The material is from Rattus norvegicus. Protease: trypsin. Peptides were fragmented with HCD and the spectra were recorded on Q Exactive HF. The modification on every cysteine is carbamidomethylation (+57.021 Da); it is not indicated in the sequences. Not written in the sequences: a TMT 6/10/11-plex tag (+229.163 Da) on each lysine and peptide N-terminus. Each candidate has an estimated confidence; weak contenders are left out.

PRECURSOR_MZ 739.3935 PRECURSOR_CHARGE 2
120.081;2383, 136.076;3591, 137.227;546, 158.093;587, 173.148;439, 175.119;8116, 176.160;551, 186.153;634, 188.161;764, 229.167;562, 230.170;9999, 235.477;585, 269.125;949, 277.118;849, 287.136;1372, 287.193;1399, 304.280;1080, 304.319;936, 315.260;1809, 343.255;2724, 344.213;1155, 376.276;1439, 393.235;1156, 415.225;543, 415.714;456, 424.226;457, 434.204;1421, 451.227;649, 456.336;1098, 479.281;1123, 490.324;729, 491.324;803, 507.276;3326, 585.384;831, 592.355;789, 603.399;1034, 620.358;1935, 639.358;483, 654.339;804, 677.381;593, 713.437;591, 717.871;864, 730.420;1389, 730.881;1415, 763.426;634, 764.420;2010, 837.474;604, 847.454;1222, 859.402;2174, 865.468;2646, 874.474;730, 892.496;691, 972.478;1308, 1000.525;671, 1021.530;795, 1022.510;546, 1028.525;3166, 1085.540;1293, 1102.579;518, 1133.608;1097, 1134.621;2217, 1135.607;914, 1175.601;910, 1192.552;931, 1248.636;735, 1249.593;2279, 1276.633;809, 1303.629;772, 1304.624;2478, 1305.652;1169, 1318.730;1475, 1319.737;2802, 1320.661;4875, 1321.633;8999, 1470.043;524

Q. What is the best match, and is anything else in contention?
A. YGGFMTSEK, fairly confident

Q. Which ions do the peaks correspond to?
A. [(376.276, "y1+"), (592.355, "y3+"), (1028.525, "y7+"), (1085.540, "y8+"), (393.235, "b1+"), (507.276, "b3+"), (654.339, "b4+"), (479.281, "a3+"), (730.881, "prec-NH3++"), (120.081, "imm(F)"), (136.076, "imm(Y)"), (230.170, "cleaved tag")]